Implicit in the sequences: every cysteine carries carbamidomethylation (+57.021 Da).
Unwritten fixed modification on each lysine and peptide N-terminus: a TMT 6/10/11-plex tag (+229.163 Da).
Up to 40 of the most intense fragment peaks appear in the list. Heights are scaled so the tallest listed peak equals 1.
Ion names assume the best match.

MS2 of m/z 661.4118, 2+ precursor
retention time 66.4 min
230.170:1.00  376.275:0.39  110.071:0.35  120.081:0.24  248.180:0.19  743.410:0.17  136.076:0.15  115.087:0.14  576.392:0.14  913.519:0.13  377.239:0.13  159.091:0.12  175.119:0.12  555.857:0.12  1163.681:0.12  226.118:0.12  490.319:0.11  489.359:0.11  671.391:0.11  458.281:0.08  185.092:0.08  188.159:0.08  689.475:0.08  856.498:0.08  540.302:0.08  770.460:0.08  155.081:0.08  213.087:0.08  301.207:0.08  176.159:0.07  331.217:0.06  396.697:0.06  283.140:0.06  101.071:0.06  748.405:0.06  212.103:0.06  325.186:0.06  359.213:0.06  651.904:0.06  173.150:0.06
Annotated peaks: 376.275: y1 +K; 377.239: b1 +F; 490.319: b2 +L; 748.405: b4 +EE; 120.081: Imm-F; 230.170: cleaved tag
Interpretation: FLEEVVK
Posterior probability: 80%
Runners-up: anything else (prob. 20%)
Observed mass: 1320.809 Da

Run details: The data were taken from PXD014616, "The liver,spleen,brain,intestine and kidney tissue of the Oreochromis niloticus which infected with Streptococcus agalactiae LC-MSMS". This sample is of Oreochromis niloticus niloticus origin. Sample conditions: fraction: 10. Enzyme used for proteolysis: trypsin. Spectra were acquired by HCD fragmentation; the instrument was Q Exactive.